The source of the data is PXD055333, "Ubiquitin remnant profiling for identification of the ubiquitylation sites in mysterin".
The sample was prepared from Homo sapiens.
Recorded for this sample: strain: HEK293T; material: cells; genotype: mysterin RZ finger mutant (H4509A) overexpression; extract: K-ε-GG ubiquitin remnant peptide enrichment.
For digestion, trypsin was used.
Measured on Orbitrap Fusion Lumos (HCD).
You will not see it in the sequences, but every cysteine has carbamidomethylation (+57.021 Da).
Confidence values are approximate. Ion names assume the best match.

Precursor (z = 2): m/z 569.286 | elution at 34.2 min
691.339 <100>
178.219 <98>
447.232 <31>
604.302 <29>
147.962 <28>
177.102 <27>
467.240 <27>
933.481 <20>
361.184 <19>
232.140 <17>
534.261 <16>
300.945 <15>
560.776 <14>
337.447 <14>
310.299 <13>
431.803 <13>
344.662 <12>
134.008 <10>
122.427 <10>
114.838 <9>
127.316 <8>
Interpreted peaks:
177.10,a2
232.14,y2
361.18,y3
447.23,b3
467.24,y8 2+
534.26,b4
560.78,prec-NH3 2+
604.30,y6
691.34,y7
933.48,y8
Sequence: GFK[GG]SSGVEGR
Est. probability: 99%
Monoisotopic mass: 1136.5574 Da; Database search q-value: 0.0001; From protein: Hexokinase-2 (HK2, P52789); Neutral mass: 1136.557 Da